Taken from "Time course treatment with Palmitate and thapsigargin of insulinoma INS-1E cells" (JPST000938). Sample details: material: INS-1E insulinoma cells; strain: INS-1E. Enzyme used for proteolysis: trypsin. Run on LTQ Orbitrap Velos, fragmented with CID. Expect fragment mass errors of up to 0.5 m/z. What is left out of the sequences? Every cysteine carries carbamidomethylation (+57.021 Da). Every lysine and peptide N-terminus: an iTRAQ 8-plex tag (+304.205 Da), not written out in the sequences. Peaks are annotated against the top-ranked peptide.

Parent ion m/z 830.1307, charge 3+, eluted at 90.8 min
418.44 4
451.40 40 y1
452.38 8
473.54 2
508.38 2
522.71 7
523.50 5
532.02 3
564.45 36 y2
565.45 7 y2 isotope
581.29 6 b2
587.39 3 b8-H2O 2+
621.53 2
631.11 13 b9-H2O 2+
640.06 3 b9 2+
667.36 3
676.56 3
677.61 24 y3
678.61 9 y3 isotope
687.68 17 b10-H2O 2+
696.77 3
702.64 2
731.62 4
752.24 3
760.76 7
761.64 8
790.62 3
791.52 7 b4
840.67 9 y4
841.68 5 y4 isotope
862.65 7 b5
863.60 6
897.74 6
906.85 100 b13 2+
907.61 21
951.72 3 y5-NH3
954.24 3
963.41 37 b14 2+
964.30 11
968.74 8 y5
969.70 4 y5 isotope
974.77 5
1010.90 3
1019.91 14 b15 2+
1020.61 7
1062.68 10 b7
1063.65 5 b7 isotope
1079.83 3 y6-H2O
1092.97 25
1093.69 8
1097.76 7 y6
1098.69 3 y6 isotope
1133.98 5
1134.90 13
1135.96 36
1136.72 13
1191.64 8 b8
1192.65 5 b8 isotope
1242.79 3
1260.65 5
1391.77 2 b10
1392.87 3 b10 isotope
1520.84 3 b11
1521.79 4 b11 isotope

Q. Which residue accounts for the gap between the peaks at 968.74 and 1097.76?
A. It works out to 129.02, which fits glutamate (E) (residue mass 129.04).

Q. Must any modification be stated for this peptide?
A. Yes. Modification(s): oxidation on M1.

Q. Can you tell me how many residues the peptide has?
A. Peptide length = 16 residues.

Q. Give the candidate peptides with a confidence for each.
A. M[Oxidation]EPLATVESLEQYLLK
Match confidence: very high, 99%